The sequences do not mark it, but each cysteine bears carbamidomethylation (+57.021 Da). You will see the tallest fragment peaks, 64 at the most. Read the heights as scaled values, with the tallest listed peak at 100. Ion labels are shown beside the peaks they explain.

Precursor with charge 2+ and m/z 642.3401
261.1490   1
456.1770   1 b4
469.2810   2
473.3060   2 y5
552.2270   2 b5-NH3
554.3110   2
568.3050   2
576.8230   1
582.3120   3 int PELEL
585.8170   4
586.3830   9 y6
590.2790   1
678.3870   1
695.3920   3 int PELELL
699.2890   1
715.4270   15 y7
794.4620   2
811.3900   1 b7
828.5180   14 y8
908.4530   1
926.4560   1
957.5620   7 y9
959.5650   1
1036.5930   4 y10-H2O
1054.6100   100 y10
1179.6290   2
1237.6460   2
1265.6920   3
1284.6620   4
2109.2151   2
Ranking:
* NDPELELLVGGK	99%
Monoisotopic mass: 1282.6769 Da; Matched intensity: 83%; Cleavages seen: 6 of 11; Precursor neutral mass: 1282.666 Da; Stretches of unproven order: N1-D2, L8-K12

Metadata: The sample material stems from Periconia digitata. Sample conditions: strain: Y3 (CNCM I-4278); material: mycelium. The proteins were cleaved with trypsin. Note that the instrument was timsTOF Pro.